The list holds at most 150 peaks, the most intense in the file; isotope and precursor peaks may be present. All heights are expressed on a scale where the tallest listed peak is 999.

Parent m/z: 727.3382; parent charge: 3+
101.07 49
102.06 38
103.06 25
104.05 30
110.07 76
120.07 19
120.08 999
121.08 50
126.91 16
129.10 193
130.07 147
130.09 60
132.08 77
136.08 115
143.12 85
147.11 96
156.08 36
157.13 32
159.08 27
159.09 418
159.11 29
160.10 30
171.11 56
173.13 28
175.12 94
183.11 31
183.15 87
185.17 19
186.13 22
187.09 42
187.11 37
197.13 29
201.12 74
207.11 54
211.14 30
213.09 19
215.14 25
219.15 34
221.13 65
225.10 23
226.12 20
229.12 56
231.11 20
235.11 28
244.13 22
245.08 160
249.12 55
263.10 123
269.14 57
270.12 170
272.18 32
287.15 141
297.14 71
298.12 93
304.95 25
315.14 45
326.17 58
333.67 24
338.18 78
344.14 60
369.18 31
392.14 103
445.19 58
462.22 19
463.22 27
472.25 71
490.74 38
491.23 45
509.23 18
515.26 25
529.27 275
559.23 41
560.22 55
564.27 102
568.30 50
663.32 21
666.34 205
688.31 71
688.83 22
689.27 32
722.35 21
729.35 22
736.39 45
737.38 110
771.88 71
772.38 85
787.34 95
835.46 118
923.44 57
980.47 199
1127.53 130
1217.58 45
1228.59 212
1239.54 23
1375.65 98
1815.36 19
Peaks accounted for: 147.11: y1; 472.25: y5; 529.27: y6; 666.34: y7; 333.67: y7++; 737.38: y8; 369.18: y8++; 923.44: y9; 980.47: y10; 490.74: y10++; 1127.53: y11; 564.27: y11++; 1228.59: y12; 1375.65: y13; 315.14: b2; 462.22: b3; 129.10: y1-H2O; 130.09: y1-NH3; 244.13: y2-NH3; 729.35: y14-NH3++; 297.14: b2-H2O; 298.12: b2-NH3; 445.19: b3-NH3; 559.23: b4-H2O; 560.22: b4-NH3; 689.27: b5-NH3; 787.34: b6-H2O; 1239.54: b10-H2O; 101.07: a1; 287.15: a2; 201.12: int(EV-CO); 221.13: int(FT-CO); 229.12: int(EV); 231.11: int(FT-H2O); 235.11: int(FD-CO); 245.08: int(DE); 249.12: int(FT); 263.10: int(FD); 344.14: int(DEV); 392.14: int(FDE); 102.06: Imm-E; 110.07: Imm-H; 120.08: Imm-F; 159.09: Imm-W; 121.08: Imm-F M+1; 160.10: Imm-W M+1
Proposed sequence: QWFDEVFTFGWAHGPGGNK
Confidence in the match: 99%
PTMs: none
Molecular formula: C104H134N26O27
Monoisotopic mass: 2178.9912 Da
Error: +0.7 ppm
Bond coverage: 12 of 18
Organism: Bacillus subtilis
Precursor neutral mass: 2178.993 Da

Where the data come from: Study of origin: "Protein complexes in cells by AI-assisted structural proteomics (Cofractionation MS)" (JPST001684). Sampled organism(s): Bacillus subtilis subsp. subtilis str. 168. Proteins were digested with trypsin. Measured on Q Exactive.